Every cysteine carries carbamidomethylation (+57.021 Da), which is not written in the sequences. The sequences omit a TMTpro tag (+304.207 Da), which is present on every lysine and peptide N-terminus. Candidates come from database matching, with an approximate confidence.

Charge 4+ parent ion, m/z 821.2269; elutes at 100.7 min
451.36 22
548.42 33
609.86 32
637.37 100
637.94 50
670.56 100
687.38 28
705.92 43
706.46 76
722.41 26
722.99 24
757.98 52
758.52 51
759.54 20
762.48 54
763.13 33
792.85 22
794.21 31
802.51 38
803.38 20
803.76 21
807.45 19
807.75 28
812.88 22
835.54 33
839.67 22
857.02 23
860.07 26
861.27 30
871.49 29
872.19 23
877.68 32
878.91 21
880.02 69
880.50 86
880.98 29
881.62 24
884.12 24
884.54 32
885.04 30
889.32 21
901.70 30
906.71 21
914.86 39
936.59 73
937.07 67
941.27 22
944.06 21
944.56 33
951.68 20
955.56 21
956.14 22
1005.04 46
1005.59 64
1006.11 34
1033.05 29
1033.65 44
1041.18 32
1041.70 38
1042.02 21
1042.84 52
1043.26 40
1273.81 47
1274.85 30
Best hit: AVLVDLSGTLHIEDAAVPGAQEALKR
Confidence: 90%
Modifications: only the fixed ones
Calculated mass: 3280.8640 Da
Matched intensity: 24%
Bond coverage: 7 of 25
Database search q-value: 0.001
Taxon: Macaca mulatta
Matched peaks:
y16^3 670.56
b4 687.38
b11^2 705.92
b12^2 762.48
b5 802.51
b5 M+1 803.38
y14^2 880.02
b14^2 884.54
y15^2 936.59
b16^2 955.56
y16^2 or b17^2 1005.04
y9 or b10 1273.81

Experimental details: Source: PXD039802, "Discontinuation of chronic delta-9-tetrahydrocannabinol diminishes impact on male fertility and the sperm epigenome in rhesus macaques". Biological source: Macaca mulatta. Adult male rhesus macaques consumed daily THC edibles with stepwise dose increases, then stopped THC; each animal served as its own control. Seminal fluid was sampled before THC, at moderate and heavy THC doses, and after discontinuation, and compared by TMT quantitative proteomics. Sample details: run type: fraction series; material: seminal fluid; mixed conditions: pre-THC, moderate THC, heavy THC and post-discontinuation samples plus pooled reference. Protein cleavage by trypsin. Acquisition instrument: Orbitrap Fusion. Low-resolution MS/MS; allow 0.5 m/z on fragment masses.